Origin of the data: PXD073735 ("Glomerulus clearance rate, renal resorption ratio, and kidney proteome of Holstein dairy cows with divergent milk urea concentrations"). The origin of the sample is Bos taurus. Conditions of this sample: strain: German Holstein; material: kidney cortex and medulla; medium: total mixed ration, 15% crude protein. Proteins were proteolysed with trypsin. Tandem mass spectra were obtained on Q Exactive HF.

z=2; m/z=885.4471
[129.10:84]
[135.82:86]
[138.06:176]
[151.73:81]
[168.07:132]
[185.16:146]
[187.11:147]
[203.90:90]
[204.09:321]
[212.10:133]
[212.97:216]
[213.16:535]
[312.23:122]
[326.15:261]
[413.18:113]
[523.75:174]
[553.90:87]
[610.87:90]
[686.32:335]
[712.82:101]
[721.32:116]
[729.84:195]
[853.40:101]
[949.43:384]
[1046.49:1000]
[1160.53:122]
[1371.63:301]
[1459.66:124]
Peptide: VLVSPNNPPGATSSC[Propionamide]QK
Confidence: strong
Molecular formula: C74H124N22O26S | Calculated mass: 1768.8778 Da | Explained intensity: 72% | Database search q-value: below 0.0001 | Source protein: General vesicular transport factor p115 (USO1, P41541) | Species: Bos taurus | Precursor neutral mass: 1768.880 Da | Stretches of unproven order: V1-L2, P5-N6, P9-K17
Fragment annotation:
129.10,y1-H2O
185.16,a2
187.11,VS internal
212.10,PN internal
213.16,b2
312.23,b3
326.15,PNN internal
413.18,SPNN internal
523.75,y10++
686.32,y13++
721.32,y14-NH3++
729.84,y14++
949.43,y9
1046.49,y10
1160.53,y11
1371.63,y13